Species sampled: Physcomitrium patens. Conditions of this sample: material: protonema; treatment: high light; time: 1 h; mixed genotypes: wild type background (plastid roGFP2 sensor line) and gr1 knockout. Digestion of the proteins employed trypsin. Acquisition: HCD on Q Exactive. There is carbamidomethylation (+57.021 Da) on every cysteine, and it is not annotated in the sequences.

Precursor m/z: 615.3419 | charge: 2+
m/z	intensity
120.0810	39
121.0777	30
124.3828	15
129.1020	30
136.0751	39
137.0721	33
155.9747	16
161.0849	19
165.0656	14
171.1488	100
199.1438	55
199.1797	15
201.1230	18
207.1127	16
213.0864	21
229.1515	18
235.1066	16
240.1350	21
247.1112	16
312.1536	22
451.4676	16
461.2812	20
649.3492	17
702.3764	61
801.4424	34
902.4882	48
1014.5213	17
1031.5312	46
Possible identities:
#1 VVETVVEELGR, 90%
Modifications: none
Formula: C53H92N14O19
Monoisotopic mass: 1228.6663 Da
Precursor mass error: +2.4 ppm
Share of listed intensity explained: 45%
Organism: Physcomitrium patens
Observed mass: 1228.669 Da
Fragment assignments:
- a2+, 171.1488
- b2+, 199.1438
- internal TV, 201.1230
- y6+, 702.3764
- y7+, 801.4424
- y8+, 902.4882
- y9+, 1031.5312